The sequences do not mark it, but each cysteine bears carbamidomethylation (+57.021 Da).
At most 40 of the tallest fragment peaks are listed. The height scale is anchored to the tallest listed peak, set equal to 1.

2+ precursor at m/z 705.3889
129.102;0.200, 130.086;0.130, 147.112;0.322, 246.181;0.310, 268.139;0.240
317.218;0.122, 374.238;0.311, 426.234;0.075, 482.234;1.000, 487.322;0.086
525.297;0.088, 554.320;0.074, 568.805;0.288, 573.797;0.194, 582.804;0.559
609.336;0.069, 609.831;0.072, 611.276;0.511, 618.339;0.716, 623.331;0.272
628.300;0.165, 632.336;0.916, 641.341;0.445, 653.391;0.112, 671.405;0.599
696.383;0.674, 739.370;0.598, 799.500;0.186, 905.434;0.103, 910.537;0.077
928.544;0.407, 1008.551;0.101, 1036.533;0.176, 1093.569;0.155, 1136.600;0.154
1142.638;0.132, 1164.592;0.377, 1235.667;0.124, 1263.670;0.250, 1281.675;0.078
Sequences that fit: {"(pyro)-QRVDEKPSLGAVK": "confident, 99%"}
Mods: cyclisation to pyroglutamate on the N-terminus | Theoretical neutral mass: 1408.7674 Da | Precursor mass error: -3.0 ppm | Matched intensity: 82% | Cleavages seen: 9 of 12 | Protein's organism: Homo sapiens | Observed mass: 1408.763 Da
Fragment ions:
129.102;0.200 "y1-H2O", 130.086;0.130 "y1-NH3", 147.112;0.322 "y1", 246.181;0.310 "y2", 268.139;0.240 "b2"
317.218;0.122 "y3", 374.238;0.311 "y4", 426.234;0.075 "int(PSLGA)", 482.234;1.000 "b4", 487.322;0.086 "y5"
525.297;0.088 "int(PSLGAV)", 554.320;0.074 "unknown", 568.805;0.288 "unknown", 573.797;0.194 "b11-H2O++", 582.804;0.559 "b11++"
609.336;0.069 "unknown", 609.831;0.072 "unknown", 611.276;0.511 "b5", 618.339;0.716 "unknown", 623.331;0.272 "b12-H2O++"
628.300;0.165 "unknown", 632.336;0.916 "b12++", 641.341;0.445 "unknown", 653.391;0.112 "y7-H2O", 671.405;0.599 "y7"
696.383;0.674 "precursor-H2O++", 739.370;0.598 "b6", 799.500;0.186 "y8", 905.434;0.103 "unknown", 910.537;0.077 "y9-H2O"
928.544;0.407 "y9", 1008.551;0.101 "unknown", 1036.533;0.176 "b9", 1093.569;0.155 "b10", 1136.600;0.154 "a11"
1142.638;0.132 "y11", 1164.592;0.377 "b11", 1235.667;0.124 "a12", 1263.670;0.250 "b12", 1281.675;0.078 "unknown"

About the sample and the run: The sample material stems from Homo sapiens. Protease: trypsin. Method used for fragmentation: HCD.